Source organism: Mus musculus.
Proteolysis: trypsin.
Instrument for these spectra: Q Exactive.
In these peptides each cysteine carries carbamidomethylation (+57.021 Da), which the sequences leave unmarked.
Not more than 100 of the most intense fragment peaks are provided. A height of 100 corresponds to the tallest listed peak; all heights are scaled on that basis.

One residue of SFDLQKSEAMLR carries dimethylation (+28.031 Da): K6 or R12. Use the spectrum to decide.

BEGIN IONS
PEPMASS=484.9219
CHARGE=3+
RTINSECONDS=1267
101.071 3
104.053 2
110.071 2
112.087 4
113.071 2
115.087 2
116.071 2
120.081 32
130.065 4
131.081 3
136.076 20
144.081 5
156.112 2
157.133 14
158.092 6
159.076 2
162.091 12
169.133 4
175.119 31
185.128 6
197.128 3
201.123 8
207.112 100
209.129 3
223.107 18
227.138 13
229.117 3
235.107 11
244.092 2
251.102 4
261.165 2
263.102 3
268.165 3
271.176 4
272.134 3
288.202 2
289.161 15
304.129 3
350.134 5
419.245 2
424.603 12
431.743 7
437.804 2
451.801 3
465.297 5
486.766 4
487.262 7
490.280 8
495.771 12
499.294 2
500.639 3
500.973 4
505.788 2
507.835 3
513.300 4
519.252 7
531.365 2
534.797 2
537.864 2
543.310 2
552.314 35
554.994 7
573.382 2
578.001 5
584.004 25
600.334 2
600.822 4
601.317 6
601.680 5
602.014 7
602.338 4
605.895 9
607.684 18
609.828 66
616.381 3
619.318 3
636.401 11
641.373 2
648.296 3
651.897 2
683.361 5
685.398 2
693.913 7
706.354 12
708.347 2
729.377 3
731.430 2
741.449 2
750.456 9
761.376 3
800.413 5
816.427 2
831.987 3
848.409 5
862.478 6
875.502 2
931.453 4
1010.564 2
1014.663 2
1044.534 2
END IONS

The evidence from y1 at 175.119, y4 at 490.280 and y6 at 706.354 fits K6 and not R12. The answer is K6, corresponding to SFDLQK(+28.03)SEAMLR.

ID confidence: high, 90%
Peaks accounted for:
- y1, 175.119
- y2, 288.202
- y3, 419.245
- y4, 490.280
- y5, 619.318
- y6, 706.354
- y7, 862.478
- y7++, 431.743
- y8++, 495.771
- y9++, 552.314
- y10++, 609.828
- y11++, 683.361
- b2, 235.107
- b3, 350.134
- y1-NH3, 158.092
- y2-NH3, 271.176
- y5-H2O, 601.317
- y8-H2O++, 486.766
- y8-NH3++, 487.262
- y9-H2O++, 543.310
- y10-H2O++, 600.822
- b7-H2O, 816.427
- a2, 207.112
- int(DL-CO), 201.123
- int(DL), 229.117
- int(FD), 263.102
- int(DLQK(+28.03)), 513.300
- imm. Q, 101.071
- imm. M, 104.053
- imm. R-NH3, 112.087
- imm. F, 120.081